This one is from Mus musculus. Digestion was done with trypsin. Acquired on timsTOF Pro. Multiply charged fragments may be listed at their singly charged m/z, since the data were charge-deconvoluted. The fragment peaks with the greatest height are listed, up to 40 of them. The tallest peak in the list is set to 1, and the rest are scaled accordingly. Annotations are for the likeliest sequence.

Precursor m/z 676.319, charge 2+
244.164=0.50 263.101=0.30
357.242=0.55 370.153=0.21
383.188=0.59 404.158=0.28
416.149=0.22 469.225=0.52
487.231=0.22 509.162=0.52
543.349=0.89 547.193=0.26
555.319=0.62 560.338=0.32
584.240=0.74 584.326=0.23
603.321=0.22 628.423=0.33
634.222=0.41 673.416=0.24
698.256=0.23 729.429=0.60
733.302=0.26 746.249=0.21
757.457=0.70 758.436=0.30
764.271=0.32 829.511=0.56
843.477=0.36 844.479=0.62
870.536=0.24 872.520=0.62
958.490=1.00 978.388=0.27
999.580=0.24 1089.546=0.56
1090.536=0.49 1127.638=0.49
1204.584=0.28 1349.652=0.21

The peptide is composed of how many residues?
11 amino acid residues.

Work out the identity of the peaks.
y_2 +PK = 244.164, y_5 +SVI = 543.349, y_6 +W = 729.429, y_7 +N = 843.477, y_8 +D = 958.490, y_9 +M = 1089.546, y_10 +D = 1204.584, b_2 +FD = 263.101, b_4 +MD = 509.162, int. NWSV = 487.231, int. MDNW = 547.193

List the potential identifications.
FDMDNWSVIPK
Certainty: 99%

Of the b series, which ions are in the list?
b2 and b4.

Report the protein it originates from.
Beta-galactosidase-1-like protein 2 (Glb1l2, Q3UPY5), residues 533 to 543.

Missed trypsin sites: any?
No site was missed.

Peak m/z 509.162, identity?
m/z 509.162 is labelled b_4, which refers to the first 4 residues (FDMD), charge 1+.